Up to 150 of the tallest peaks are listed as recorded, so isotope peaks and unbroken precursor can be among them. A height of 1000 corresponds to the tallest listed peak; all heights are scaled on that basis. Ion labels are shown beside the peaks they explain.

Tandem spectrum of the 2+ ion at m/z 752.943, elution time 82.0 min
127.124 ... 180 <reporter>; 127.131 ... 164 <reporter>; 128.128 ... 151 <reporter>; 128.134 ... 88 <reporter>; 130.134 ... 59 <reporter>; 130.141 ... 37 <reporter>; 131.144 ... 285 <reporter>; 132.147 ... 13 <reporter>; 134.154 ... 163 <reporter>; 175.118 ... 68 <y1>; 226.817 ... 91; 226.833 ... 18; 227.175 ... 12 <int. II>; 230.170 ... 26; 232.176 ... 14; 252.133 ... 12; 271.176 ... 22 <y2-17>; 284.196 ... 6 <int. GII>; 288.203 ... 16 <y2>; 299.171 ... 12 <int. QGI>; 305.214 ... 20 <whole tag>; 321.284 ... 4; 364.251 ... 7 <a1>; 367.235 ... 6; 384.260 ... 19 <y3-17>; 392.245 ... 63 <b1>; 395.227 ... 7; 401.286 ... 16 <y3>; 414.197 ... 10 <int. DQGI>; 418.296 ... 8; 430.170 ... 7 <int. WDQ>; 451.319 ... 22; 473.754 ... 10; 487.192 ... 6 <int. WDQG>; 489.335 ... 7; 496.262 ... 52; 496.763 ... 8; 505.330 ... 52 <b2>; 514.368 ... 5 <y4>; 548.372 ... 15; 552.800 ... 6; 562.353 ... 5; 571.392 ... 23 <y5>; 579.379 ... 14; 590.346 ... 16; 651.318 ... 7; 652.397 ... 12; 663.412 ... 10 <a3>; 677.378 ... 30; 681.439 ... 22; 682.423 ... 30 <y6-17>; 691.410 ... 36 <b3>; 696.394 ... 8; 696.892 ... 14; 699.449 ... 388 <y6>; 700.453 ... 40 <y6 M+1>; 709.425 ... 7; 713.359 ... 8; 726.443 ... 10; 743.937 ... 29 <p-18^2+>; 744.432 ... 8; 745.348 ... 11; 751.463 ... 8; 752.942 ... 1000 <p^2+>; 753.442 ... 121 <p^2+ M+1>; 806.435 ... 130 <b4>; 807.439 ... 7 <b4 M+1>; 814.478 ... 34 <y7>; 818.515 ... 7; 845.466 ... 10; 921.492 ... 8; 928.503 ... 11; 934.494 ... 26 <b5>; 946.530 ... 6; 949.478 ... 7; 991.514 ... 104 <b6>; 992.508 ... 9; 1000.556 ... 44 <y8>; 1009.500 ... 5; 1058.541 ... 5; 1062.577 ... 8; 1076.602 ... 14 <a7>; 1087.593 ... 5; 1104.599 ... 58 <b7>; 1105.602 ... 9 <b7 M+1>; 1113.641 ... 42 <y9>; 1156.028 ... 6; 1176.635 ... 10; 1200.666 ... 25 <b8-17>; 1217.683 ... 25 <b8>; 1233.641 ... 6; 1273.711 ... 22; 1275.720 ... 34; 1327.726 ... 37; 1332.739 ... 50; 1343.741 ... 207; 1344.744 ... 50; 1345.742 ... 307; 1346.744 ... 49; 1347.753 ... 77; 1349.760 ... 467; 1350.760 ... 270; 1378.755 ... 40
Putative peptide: [+304.2071]-SLWDQGIILR (confident)
Formula: C63[13C]7H114N16[15N]2O18; Precursor neutral mass: 1503.871 Da; Order not fixed by the main ion series: none

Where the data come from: The proteins were cleaved with trypsin. Measured on Orbitrap Fusion Lumos.